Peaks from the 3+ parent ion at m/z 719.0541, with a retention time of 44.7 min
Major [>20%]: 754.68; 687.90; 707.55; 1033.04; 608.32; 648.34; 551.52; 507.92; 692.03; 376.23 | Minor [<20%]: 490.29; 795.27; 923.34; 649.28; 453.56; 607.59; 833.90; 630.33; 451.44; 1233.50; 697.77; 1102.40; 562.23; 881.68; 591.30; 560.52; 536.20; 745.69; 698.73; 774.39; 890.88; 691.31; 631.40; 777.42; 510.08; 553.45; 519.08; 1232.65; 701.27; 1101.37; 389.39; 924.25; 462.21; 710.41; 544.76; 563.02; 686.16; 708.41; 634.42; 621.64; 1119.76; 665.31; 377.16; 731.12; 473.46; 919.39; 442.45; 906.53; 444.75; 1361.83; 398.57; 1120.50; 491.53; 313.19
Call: (tmt)-PFDQTTISLQM(ox)GTNK(tmt) 0.99
Mods: a TMT 6/10/11-plex tag on the N-terminus, oxidation on M11 and a TMT 6/10/11-plex tag on K15; Formula: C88[13C]8H157N21[15N]2O30S; Calculated monoisotopic mass: 2154.1397 Da; Precursor mass error: +0.4 ppm; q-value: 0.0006
Matched peaks:
y1: 376.23
y1 13C: 377.16
y6^2+: 462.21
y2: 490.29
b7-H2O^2+: 507.92
b8-H2O^2+: 551.52
b8^2+: 560.52
y8^2+: 562.23
y3: 591.30
b9-H2O^2+: 608.32
y4-H2O: 630.33
y4: 648.34
y4 13C: 649.28
b11^2+: 754.68
y5-H2O: 777.42
y5: 795.27
b13^2+: 833.90
b14-H2O^2+: 881.68
b14^2+: 890.88
b6: 919.39
y6: 923.34
y6 13C: 924.25
b9: 1232.65

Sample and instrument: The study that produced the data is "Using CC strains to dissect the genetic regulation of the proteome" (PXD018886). Sample: Mus musculus. Sample details: material: liver; strain: Collaborative Cross inbred strains (mixed); mixed: 10 Collaborative Cross mice of both sexes plus pooled reference channel. Digestion was done with trypsin. Instrument used: Orbitrap Fusion Lumos. Fragmentation used: CID. Fragments were measured at unit resolution, so match them within 0.5 m/z.